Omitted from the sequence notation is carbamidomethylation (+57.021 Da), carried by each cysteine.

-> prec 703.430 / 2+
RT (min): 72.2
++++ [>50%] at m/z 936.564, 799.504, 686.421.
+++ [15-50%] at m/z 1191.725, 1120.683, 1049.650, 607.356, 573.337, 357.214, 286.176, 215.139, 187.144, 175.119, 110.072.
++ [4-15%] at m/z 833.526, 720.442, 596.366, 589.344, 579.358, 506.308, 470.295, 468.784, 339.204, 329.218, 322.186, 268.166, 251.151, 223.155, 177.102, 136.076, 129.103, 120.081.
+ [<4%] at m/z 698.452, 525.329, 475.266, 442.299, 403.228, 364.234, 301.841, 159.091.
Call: TLAALHLLGLVER
ID confidence: 99%
Modifications: none; Bonds covered: 9 of 12; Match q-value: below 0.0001; From protein: Scavenger mRNA decapping enzyme (SMACR_07057, A0A8S8ZF18); Location: 187-199; Precursor neutral mass: 1404.845 Da
Fragment ions: 175.119 y1; 403.228 y3; 573.337 y5; 686.421 y6; 799.504 y7; 936.564 y8; 468.784 y8^2+; 1049.650 y9; 525.329 y9^2+; 1120.683 y10; 1191.725 y11; 596.366 y11^2+; 215.139 b2; 286.176 b3; 357.214 b4; 470.295 b5; 607.356 b6; 720.442 b7; 833.526 b8; 268.166 b3-H2O; 339.204 b4-H2O; 589.344 b6-H2O; 187.144 a2; 329.218 a4; 223.155 internal LH-CO; 251.151 internal LH; 322.186 internal ALH; 364.234 internal LHL; 110.072 H immonium

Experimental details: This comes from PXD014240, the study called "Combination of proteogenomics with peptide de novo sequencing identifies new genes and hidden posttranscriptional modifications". The material is from Sordaria macrospora. Conditions of this sample: strain: R19027 (wild type); genotype: wild type; genome: PRJNA391581; material: mycelium; time: 7 days; medium: BMM liquid medium; method: trypsin digestion, pH 8. Protease: trypsin.